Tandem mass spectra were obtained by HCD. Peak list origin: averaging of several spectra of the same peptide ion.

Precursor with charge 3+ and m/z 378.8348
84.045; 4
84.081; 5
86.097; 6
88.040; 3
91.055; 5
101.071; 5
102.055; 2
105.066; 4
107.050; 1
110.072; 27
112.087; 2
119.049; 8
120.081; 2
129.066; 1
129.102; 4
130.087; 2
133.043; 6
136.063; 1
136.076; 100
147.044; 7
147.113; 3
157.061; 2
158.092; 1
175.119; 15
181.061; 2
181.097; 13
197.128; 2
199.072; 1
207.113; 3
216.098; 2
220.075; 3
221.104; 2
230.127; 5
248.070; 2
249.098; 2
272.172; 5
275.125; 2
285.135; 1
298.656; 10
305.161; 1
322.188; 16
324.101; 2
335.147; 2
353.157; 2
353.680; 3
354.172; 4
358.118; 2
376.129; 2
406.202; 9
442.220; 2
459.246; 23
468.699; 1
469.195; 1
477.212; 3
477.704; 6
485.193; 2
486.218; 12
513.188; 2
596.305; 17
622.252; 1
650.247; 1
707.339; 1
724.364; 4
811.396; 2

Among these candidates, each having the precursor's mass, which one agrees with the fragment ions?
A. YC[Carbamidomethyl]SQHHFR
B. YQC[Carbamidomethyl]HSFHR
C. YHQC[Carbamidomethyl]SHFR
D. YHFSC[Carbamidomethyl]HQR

Choose A, YC[Carbamidomethyl]SQHHFR.

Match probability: 99%
Peaks accounted for:
84.045,imm. Q-NH3
101.071,imm. Q
110.072,imm. H
112.087,imm. R-NH3
120.081,imm. F
133.043,imm. C(cam)
136.076,imm. Y
158.092,y(1)-NH3
175.119,y(1)
216.098,SQ internal
220.075,C[Carbamidomethyl]S-CO internal
230.127,y(3)++
248.070,C[Carbamidomethyl]S internal
275.125,HH internal
285.135,HF internal
298.656,y(4)++
305.161,y(2)-NH3
322.188,y(2)
324.101,b(2)
335.147,SQH-H2O internal
353.157,SQH internal
354.172,y(5)-NH3++
358.118,C[Carbamidomethyl]SQ-H2O internal
376.129,C[Carbamidomethyl]SQ internal
406.202,y(6)++
442.220,y(3)-NH3
459.246,y(3)
477.212,y(7)-H2O++
477.704,y(7)-NH3++
486.218,y(7)++
513.188,C[Carbamidomethyl]SQH internal
596.305,y(4)
707.339,y(5)-NH3
724.364,y(5)
811.396,y(6)